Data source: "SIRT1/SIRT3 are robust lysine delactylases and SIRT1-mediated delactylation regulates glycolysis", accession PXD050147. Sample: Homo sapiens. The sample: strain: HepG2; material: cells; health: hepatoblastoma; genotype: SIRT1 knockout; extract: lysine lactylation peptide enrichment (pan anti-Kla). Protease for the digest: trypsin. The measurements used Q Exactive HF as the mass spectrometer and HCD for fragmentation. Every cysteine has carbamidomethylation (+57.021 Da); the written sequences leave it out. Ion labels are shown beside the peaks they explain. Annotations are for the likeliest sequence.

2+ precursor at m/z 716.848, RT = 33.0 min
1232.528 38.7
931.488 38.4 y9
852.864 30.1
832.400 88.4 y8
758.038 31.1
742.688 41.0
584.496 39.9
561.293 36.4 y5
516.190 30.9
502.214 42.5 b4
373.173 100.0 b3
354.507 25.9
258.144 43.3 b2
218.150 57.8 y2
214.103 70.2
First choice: K[+72.0211]GDEVDGVDEVAK
Conf.: 0.75
Observed mass: 1431.681 Da